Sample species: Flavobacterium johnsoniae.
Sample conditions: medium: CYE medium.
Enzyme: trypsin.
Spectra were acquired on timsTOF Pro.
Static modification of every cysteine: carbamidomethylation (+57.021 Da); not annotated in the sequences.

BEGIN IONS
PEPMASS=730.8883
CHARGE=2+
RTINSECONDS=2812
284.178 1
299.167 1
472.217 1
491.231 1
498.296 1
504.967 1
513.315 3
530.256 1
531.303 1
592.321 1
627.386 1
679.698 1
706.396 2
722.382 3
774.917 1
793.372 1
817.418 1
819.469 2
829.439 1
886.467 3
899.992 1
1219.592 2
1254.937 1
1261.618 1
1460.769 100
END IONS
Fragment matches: 513.315 is y(4); 722.382 is parent-NH3²⁺; 817.418 is b(8); 829.439 is y(7); 886.467 is y(8); 1219.592 is y(11); 1460.769 is parent
Likeliest peptide: KIGFEGGQMPLQR (90%)
Molecular formula: C64H105N19O18S | Precursor error: +1.0 ppm | Share of listed intensity explained: 84% | Protein match: Large ribosomal subunit protein uL15 (rplO, A5FN02) | Organism: Flavobacterium johnsoniae